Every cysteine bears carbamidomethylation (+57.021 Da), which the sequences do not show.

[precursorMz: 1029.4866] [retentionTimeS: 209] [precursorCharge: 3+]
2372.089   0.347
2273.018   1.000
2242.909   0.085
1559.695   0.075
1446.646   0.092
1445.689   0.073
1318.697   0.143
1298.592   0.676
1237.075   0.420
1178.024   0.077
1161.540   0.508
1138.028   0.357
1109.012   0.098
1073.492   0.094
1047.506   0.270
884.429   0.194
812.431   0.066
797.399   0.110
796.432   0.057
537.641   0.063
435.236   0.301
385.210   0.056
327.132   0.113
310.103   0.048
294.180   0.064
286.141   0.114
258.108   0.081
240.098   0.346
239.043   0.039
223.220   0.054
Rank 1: GVEQSLTVGAYFFQNFHNYSTNFPYR (90%)
Modifications: none
Precursor mass error: +0.7 ppm
Explained intensity: 71%
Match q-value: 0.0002
Residues the ladder does not order: G1-E3, Q4-L6, G9-Q14, N15-F16, N18-Y19, T21-F23, P24-R26
Identified fragments: 435.236 y3; 797.399 y6; 884.429 y7; 1161.540 y9; 1298.592 y10; 1559.695 y12; 2273.018 y18; 2372.089 y19; 1237.075 y20++; 286.141 b3; 1178.024 y19-NH3++; 796.432 b8-H2O; 240.098 int. EQ-H2O; 258.108 int. EQ

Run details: Sample conditions: organism: Helicobacter pylori. Proteins were subjected to digestion with trypsin.